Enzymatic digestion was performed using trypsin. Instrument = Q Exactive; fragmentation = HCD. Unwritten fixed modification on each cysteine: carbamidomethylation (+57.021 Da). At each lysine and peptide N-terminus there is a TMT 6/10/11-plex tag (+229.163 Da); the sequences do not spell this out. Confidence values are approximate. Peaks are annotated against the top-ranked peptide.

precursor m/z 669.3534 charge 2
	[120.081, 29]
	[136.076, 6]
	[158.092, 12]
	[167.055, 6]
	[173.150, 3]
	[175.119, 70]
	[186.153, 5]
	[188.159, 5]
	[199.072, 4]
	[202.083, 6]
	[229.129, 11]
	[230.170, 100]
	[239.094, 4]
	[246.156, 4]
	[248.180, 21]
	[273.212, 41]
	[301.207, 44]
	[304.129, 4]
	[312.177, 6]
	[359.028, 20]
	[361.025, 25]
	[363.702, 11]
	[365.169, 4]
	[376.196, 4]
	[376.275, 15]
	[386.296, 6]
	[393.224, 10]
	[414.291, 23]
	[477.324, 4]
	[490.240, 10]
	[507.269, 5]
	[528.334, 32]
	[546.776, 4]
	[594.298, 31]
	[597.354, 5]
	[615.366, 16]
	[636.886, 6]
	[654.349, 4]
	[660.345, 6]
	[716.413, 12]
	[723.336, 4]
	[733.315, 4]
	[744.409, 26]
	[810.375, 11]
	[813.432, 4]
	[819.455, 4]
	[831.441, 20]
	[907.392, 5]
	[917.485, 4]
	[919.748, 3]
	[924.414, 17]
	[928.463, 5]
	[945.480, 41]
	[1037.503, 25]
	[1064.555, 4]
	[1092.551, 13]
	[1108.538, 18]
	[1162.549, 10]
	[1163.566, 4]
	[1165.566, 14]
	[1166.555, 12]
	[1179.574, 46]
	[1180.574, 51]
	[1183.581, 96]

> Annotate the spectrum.
m/z 175.119: y1+ +R
m/z 246.156: y2+ +A
m/z 393.224: y3+ +F
m/z 507.269: y4+ +N
m/z 594.298: y5+ +S
m/z 723.336: y6+ +E
m/z 810.375: y7+ +S
m/z 924.414: y8+ +N
m/z 1037.503: y9+ +L
m/z 301.207: b1+ +A
m/z 414.291: b2+ +L
m/z 528.334: b3+ +N
m/z 615.366: b4+ +S
m/z 744.409: b5+ +E
m/z 831.441: b6+ +S
m/z 945.480: b7+ +N
m/z 1092.551: b8+ +F
m/z 158.092: y1-NH3+
m/z 229.129: y2-NH3+
m/z 376.196: y3-NH3+
m/z 490.240: y4-NH3+
m/z 907.392: y8-NH3+
m/z 597.354: b4-H2O+
m/z 813.432: b6-H2O+
m/z 928.463: b7-NH3+
m/z 273.212: a1+
m/z 386.296: a2+
m/z 716.413: a5+
m/z 917.485: a7+
m/z 1064.555: a8+
m/z 660.345: p-H2O++
m/z 202.083: int NS
m/z 120.081: imm(F)
m/z 230.170: whole tag

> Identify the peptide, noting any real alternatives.
ALNSESNFAR (confidence 99%)

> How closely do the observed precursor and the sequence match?
m/z (calc) = 669.3542; error = -1.2 ppm.